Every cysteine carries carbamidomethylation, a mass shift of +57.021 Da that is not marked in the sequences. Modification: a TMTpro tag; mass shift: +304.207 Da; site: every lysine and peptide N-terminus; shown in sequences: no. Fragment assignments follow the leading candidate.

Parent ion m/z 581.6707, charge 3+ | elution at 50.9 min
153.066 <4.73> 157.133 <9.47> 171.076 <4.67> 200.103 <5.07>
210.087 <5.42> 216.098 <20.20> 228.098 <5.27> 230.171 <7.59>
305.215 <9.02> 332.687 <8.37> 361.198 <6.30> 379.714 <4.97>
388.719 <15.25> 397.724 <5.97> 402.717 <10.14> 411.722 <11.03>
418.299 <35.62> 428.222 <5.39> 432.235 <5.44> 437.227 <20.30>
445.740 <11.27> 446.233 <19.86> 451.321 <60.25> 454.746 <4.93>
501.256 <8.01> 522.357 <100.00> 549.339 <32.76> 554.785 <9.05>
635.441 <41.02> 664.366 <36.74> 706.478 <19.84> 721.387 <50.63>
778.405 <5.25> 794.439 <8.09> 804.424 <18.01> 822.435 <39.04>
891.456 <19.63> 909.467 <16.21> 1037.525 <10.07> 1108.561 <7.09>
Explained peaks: [(451.32, "y1"), (522.36, "y2"), (635.44, "y3"), (706.48, "y4"), (418.30, "b1"), (549.34, "b2"), (664.37, "b3"), (721.39, "b4"), (822.44, "b5"), (909.47, "b6"), (1037.53, "b7"), (1108.56, "b8"), (804.42, "b5-H2O"), (891.46, "b6-H2O"), (794.44, "a5"), (200.10, "int QA"), (216.10, "int SQ"), (305.22, "cleaved tag")]
Top hit: LMDGTSQALAK (prob. 99%)
PTMs: only the fixed ones | Elemental formula: C63[13C]14H133N15[15N]4O23S | Precursor mass error: +0.5 ppm | Explained intensity: 74% | Cleavages seen: 10 of 10 | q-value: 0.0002 | Taxon: Homo sapiens | Residues the ladder does not order: none

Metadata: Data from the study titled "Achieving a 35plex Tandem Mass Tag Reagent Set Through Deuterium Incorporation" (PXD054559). Taxonomy: Homo sapiens. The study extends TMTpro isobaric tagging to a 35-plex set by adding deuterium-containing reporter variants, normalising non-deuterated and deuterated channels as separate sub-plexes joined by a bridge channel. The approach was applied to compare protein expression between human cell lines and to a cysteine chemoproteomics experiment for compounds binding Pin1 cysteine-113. Conditions of this sample: material: cells. The digest was prepared with trypsin. Fragmentation = HCD.